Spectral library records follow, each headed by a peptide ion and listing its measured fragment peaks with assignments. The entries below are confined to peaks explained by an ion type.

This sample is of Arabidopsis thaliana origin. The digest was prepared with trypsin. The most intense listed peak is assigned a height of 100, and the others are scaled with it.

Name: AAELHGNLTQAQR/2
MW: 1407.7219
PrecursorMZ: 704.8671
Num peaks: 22
143.081 12 b2
175.118 10 y1
195.088 4 internal HG
201.086 2 internal AE
215.138 3 internal LT
244.129 3 a3
251.150 4 internal LH
272.123 23 b3
303.176 3 y2
374.212 4 y3
494.268 5 a5
512.767 32 y9^2+
522.266 6 b5
569.306 8 y10^2+
603.314 12 y5
624.822 5 y11-18^2+
695.858 10 parent-18^2+
716.404 5 y6
830.448 14 y7
887.467 100 y8
1024.530 55 y9
1137.618 4 y10
Conf.: 0.99